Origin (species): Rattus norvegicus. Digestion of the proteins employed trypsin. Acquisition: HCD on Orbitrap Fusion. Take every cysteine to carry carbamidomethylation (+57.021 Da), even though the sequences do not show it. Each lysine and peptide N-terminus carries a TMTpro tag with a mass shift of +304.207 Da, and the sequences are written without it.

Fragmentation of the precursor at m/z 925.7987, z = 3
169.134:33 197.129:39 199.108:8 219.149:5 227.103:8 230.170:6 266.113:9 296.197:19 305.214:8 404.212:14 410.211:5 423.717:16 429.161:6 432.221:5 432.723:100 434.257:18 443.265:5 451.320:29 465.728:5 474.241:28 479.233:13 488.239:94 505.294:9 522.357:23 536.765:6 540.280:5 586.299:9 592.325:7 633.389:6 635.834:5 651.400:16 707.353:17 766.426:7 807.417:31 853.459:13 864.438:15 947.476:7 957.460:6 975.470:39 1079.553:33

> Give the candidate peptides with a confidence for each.
EASDM(ox)GQPVVFSQPESDEAK, probability 90%

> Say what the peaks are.
ion	m/z
y1	451.320
y2	522.357
y3	651.400
y4	766.426
y5	853.459
y7	1079.553
y7++	540.280
b1	434.257
b2	505.294
b3	592.325
b4	707.353
y3-H2O	633.389
b7-CH4SO	975.470
int PVV	296.197
int PESD	429.161
int PVVF	443.265
whole tag	305.214

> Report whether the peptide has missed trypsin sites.
There are none.